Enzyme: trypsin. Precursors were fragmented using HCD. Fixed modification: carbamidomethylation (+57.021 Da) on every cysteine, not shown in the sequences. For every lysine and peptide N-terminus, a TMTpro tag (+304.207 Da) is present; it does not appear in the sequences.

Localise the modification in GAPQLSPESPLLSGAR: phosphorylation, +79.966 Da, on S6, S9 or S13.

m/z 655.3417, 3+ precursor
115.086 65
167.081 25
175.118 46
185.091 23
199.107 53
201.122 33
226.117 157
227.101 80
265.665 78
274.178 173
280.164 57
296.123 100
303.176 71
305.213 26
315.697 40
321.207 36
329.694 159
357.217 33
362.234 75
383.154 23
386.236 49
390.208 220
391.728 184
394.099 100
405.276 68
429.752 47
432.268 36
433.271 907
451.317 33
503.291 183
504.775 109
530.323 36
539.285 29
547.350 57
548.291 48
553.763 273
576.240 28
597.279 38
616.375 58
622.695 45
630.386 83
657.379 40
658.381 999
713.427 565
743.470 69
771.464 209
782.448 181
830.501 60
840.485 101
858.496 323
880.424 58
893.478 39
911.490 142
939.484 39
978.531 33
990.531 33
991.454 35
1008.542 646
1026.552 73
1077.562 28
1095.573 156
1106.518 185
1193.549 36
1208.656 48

The site is S9, and the peptide is written GAPQLSPES(ph)PLLSGAR. The modification must be on S9, not on S6, to fit y10^2+ at 553.763, b6 at 858.496 and y10 at 1106.518. y4 at 390.208, y5 at 503.291 and y7 at 713.427 can be explained by S9 but not by S13.

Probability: 0.99
Identified fragments:
| m/z | ion |
|---|---|
| 167.081 | internal-SP-H2O |
| 175.118 | y1 |
| 185.091 | internal-SP |
| 199.107 | internal-PE-CO |
| 201.122 | internal-LS |
| 226.117 | internal-PQ |
| 227.101 | internal-PE |
| 303.176 | y3 |
| 305.213 | intact tag |
| 357.217 | y7^2+ |
| 362.234 | b1 |
| 390.208 | y4 |
| 391.728 | y8-H3PO4^2+ |
| 394.099 | internal-PES(ph) |
| 405.276 | a2 |
| 433.271 | b2 |
| 503.291 | y5 |
| 504.775 | y10-H3PO4^2+ |
| 530.323 | b3 |
| 548.291 | y11-H3PO4^2+ |
| 553.763 | y10^2+ |
| 597.279 | y11^2+ |
| 616.375 | y6 |
| 630.386 | a4 |
| 658.381 | b4 |
| 713.427 | y7 |
| 743.470 | a5 |
| 771.464 | b5 |
| 782.448 | y8-H3PO4 |
| 830.501 | a6 |
| 840.485 | b6-H2O |
| 858.496 | b6 |
| 880.424 | y8 |
| 911.490 | y9-H3PO4 |
| 991.454 | y9-H2O |
| 1008.542 | y10-H3PO4 |
| 1095.573 | y11-H3PO4 |
| 1106.518 | y10 |
| 1193.549 | y11 |
| 1208.656 | y12-H3PO4 |